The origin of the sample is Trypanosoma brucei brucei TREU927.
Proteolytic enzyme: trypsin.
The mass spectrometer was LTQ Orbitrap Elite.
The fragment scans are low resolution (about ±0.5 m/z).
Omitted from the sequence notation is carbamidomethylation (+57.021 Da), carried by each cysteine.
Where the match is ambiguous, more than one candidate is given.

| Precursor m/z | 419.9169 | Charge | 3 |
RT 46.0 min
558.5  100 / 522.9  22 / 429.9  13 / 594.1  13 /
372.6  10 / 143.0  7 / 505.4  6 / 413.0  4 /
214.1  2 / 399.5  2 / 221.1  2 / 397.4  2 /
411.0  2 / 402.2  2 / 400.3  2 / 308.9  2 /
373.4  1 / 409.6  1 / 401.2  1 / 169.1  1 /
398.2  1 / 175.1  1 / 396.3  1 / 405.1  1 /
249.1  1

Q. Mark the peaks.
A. 429.9 -> y7++; 522.9 -> y8++ +W; 558.5 -> y9++ +A; 372.6 -> y9+++; 594.1 -> y10++ +A; 143.0 -> b2 +AA; 214.1 -> b3 +A

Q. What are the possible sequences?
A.
#1 AAAWIELLSKR | 0.99

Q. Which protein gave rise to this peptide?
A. Uncharacterized protein (Tb09.160.4750, Q38ET1), residues 479 to 489.

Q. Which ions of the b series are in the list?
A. b2 and b3.

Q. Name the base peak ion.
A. m/z: 558.5 | Ion: y9++ | Description: the last 9 residues (AWIELLSKR), charge 2+

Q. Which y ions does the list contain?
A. y7, y8, y9 and y10.